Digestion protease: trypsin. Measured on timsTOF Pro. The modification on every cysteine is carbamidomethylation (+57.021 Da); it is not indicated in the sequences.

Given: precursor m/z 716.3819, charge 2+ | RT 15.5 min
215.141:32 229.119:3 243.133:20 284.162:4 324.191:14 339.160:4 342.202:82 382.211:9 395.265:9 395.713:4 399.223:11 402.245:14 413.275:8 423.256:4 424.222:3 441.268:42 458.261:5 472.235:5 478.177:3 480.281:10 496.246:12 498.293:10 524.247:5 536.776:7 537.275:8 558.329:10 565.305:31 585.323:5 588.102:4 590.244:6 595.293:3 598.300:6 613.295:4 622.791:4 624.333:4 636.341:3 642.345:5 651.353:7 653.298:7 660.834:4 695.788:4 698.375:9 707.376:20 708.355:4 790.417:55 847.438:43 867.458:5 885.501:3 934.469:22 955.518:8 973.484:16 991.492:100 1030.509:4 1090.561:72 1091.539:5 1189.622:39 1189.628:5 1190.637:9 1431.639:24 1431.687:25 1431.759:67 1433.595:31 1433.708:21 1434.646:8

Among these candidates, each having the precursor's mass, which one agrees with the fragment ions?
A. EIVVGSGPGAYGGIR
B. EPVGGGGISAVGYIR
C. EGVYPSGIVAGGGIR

A

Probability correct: 99%
What each peak is:
a2 215.141
b2 243.133
b3-H2O 324.191
b3 342.202
y8²⁺ 395.713
y4 402.245
a4 413.275
b4-H2O 423.256
y9²⁺ 424.222
b4 441.268
b5-H2O 480.281
y11²⁺ 496.246
b5 498.293
y12-H2O²⁺ 536.776
y12-NH3²⁺ 537.275
y5 565.305
b6 585.323
b7-H2O 624.333
y6 636.341
b7 642.345
p-H2O²⁺ 707.376
y8 790.417
y9 847.438
b10 867.458
y10 934.469
y11-H2O 973.484
y11 991.492
b11 1030.509
y12 1090.561
y13 1189.628
p 1431.759